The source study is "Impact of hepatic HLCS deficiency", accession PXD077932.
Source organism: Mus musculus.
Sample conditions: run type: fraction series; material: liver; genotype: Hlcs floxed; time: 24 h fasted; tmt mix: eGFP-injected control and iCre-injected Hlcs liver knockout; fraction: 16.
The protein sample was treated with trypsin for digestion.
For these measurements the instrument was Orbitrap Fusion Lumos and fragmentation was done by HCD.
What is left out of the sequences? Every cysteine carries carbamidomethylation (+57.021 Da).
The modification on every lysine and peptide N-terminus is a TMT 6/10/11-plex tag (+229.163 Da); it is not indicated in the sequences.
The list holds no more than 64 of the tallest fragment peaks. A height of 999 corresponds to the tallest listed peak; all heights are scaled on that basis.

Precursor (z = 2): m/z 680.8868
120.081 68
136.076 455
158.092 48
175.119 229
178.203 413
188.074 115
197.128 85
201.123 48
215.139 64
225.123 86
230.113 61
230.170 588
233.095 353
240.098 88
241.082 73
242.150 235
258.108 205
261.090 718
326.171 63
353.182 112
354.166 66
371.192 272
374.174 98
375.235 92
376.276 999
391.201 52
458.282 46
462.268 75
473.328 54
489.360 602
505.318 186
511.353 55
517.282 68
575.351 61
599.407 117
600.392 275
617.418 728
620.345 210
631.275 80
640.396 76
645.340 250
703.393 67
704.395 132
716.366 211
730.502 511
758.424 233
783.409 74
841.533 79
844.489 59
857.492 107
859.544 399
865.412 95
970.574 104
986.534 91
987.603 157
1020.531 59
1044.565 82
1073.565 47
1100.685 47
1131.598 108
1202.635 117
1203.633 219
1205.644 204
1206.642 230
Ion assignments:
158.092	y1-17
175.119	y1
230.170	intact tag
375.235	y3
517.282	b3
645.340	b4
758.424	b5
844.489	y7
857.492	b6
986.534	b7
1044.565	y9
1073.565	b8
Best hit: SAEQIVESIR
Confidence: highly likely
Molecular formula: C55[13C]4H102N15[15N]O20
Cleavages seen: 8 of 9
Source protein: Protein SCO2 homolog, mitochondrial (Sco2, Q8VCL2)
Residues: 235-244
Protein's organism: Mus musculus
Measured neutral mass: 1359.759 Da
Stretches of unproven order: A2-E3